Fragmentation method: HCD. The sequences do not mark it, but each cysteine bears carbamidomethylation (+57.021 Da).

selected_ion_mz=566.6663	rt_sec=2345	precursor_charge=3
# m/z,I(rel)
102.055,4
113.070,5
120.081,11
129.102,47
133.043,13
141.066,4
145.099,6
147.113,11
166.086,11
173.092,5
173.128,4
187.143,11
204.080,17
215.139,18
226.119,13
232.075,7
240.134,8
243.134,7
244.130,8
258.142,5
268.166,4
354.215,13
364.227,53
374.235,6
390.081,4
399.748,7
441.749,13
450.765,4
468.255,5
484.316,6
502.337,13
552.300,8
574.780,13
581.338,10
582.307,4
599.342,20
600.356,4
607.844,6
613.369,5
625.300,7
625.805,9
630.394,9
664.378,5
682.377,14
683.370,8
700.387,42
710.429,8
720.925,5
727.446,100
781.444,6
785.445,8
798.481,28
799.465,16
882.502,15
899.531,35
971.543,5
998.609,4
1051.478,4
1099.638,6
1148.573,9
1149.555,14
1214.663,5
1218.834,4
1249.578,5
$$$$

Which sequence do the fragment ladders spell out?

Given a precursor m/z of 566.6663 and a charge of 3+, the neutral mass equals 1696.977 Da.

The y series goes from the C-terminus, and its starting value is water plus a proton (19.018):
y1 147.113: +128.095 = K
y3 374.235: +227.122 = a gap that could be A + R, or L/I + N, or Q + V
y4 502.337: +128.102 = K
y5 630.394: +128.057 = Q
y6 727.446: +97.052 = P
y7 798.481: +71.035 = A
y8 899.531: +101.050 = T
y9 998.609: +99.078 = V
y10 1099.638: +101.029 = T
y11 1214.663: +115.025 = D
Whole peptide (MH+) minus the last y ion: 483.32 = an unread stretch

b-ion series, N-terminus onward, starting at 1.007 (a proton):
b2 258.142: +257.135 = a gap that could be A + W, or E + K, or R + T
b4 484.316: +226.174 = a gap consistent with L/I + L/I
b5 599.342: +115.026 = D
b6 700.387: +101.045 = T
b7 799.465: +99.078 = V
b9 971.543: +172.078 = a gap that could be A + T

That gives {257.135}{226.174}DTVTAPQK{227.122}K; these steps do not settle the rest.

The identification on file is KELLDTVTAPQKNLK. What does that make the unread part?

The gap of 257.135 is KE, calculated 257.138.
The gap of 226.174 is LL, calculated 226.168.
The gap of 227.122 is NL, calculated 227.127.
Calculated mass 1696.972 Da; observed 1696.977 Da.

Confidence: 99%
Fragment assignments: 102.055: imm E, 129.102: y1-H2O, 145.099: internal TA-CO, 147.113: y1, 173.092: internal TA, 215.139: internal EL-CO, 226.119: internal PQ, 240.134: b2-H2O, 243.134: internal EL, 258.142: b2, 354.215: internal PQK, 364.227: y6 2+, 374.235: y3, 399.748: y7 2+, 441.749: b8-H2O 2+, 468.255: internal PQKN, 484.316: b4, 502.337: y4, 581.338: b5-H2O, 582.307: b5-NH3, 599.342: b5, 607.844: y11 2+, 613.369: y5-NH3, 630.394: y5, 664.378: y12 2+, 682.377: b6-H2O, 683.370: b6-NH3, 700.387: b6, 710.429: y6-NH3, 720.925: y13 2+, 727.446: y6, 781.444: b7-H2O, 785.445: y14 2+, 798.481: y7, 799.465: b7, 882.502: b8-H2O, 899.531: y8, 971.543: b9, 998.609: y9, 1099.638: y10, 1214.663: y11